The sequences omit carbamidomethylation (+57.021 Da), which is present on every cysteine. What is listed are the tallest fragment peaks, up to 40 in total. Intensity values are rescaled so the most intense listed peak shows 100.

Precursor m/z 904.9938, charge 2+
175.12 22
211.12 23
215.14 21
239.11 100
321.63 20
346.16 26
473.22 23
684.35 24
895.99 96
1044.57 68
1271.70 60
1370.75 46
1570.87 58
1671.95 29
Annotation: y9+ at 1044.57; y11+ at 1271.70; y12+ at 1370.75; y14+ at 1570.87; y15+ at 1671.95; b2+ at 239.11; a2+ at 211.12; p-H2O++ at 895.99; internal IT at 215.14
Likeliest peptide: HTSIVNITQQVDQVVK (90%)
PTMs: none
Monoisotopic mass: 1807.9792 Da
Mass error: -3.4 ppm
Backbone bonds with an ion: 5 of 15
Measured neutral mass: 1807.973 Da

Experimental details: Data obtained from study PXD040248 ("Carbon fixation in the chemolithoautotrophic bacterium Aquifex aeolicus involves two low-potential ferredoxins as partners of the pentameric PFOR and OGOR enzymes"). The biological material was derived from Aquifex aeolicus. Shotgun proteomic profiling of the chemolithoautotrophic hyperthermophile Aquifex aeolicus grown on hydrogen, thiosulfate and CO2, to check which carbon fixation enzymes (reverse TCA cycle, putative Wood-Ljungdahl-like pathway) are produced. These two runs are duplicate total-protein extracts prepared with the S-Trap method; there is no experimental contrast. Protein digestion was performed with trypsin. MS/MS on Q Exactive, fragmentation by HCD.